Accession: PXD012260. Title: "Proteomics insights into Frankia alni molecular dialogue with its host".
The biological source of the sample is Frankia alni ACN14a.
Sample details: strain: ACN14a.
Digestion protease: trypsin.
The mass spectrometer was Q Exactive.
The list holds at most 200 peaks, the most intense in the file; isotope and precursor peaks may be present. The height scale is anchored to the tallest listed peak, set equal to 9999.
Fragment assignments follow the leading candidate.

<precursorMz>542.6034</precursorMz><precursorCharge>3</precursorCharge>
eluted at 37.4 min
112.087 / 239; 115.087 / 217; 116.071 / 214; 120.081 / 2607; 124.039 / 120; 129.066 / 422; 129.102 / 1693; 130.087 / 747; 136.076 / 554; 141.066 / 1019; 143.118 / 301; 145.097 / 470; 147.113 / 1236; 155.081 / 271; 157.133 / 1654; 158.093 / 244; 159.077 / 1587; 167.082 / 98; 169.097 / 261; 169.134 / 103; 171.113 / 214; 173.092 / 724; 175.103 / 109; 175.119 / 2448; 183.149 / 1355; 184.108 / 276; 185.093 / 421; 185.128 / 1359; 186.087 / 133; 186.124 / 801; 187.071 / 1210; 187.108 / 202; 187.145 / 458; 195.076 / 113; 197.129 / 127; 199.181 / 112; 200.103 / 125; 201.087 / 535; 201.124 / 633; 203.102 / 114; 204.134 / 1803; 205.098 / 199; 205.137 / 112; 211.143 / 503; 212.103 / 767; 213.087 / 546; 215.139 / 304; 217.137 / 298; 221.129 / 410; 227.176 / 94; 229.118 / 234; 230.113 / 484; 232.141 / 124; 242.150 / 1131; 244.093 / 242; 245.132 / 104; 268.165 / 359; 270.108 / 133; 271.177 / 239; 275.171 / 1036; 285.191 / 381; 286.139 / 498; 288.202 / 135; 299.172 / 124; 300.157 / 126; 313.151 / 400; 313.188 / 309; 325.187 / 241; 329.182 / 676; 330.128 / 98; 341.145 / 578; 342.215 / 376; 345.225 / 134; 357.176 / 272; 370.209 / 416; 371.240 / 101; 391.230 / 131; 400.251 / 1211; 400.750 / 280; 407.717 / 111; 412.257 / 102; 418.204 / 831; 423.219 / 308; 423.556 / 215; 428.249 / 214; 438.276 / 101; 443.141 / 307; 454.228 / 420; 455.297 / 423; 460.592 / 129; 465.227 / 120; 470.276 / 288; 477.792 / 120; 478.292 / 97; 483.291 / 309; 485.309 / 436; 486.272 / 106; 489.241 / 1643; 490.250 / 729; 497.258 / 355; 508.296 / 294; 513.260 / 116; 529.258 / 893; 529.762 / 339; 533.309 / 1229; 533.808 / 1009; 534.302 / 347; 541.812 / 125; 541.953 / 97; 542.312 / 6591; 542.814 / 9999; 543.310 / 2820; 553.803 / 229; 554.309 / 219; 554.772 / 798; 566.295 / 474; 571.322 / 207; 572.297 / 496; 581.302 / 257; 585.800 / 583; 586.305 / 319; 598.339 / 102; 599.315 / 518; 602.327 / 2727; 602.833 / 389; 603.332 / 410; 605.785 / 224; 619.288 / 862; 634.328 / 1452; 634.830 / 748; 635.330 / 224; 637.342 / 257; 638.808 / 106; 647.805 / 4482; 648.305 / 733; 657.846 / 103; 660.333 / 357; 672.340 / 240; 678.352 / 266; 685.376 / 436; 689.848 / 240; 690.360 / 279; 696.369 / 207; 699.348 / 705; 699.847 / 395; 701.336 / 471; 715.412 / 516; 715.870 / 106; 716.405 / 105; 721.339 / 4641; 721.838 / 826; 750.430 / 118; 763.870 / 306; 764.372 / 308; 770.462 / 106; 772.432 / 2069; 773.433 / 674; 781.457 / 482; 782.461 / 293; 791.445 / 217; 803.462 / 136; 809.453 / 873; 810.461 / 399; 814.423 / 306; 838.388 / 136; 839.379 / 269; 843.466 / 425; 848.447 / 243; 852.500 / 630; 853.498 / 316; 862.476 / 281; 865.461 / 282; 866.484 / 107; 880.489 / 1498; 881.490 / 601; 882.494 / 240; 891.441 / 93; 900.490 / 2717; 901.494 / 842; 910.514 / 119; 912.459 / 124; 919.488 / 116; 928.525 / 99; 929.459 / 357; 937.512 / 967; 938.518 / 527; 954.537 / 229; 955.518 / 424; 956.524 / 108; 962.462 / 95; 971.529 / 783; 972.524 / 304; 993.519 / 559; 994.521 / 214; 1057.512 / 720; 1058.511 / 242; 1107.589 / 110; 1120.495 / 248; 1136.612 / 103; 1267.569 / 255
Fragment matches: imm R-NH3 = 112.087, b(2) = 129.066, y(1)-NH3 = 158.093, y(1) = 175.119, b(3)-H2O = 212.103, b(3) = 230.113, y(2)-NH3 = 271.177, y(2) = 288.202, b(4)-H2O = 341.145, y(3)-CH4SO = 371.240, y(6)^2+ = 407.717, y(7)^2+ = 465.227, y(9)-CH4SO^2+ = 497.258, y(4)-CH4SO = 508.296, y(9)^2+ = 529.258, y(9)^2+ M+1 = 529.762, y(10)-CH4SO^2+ = 553.803, y(10)-CH4SO^2+ M+1 = 554.309, y(4) = 572.297, y(10)^2+ = 585.800, y(10)^2+ M+1 = 586.305, y(11)^2+ = 634.328, y(11)^2+ M+1 = 634.830, y(11)^2+ M+2 = 635.330, y(5)-CH4SO = 637.342, y(12)-H2O^2+ = 689.848, y(5) = 701.336, y(6)-CH4SO = 750.430, y(6) = 814.423, y(7) = 929.459, y(9) = 1057.512, y(9) M+1 = 1058.511
Sequence: AGTEPLGADIEHM[Oxidation]IR
Match confidence: 0.90
Alternatives: nothing close
PTMs: oxidation on M13
Molecular formula: C68H112N20O24S
Theoretical neutral mass: 1624.7879 Da
Share of listed intensity explained: 12%
Backbone bonds with an ion: 11 of 14
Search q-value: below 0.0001
Species: Frankia alni
Neutral mass: 1624.788 Da
Order not shown by the fragments: A1-G2, G7-A8, H12-M13
Apparently also in the isolation window: LAGAGLLAGGER, 2+, precursor 542.81. Ions: b(2) = 185.128, b(3) = 242.150, b(4) = 313.188, b(5) = 370.209, y(4) = 418.204, b(6) = 483.291, y(5) = 489.241, y(6) = 602.327, y(7) = 715.412, y(8) = 772.432, b(10) = 781.457, y(9) = 843.466, y(10) = 900.490, y(11) = 971.529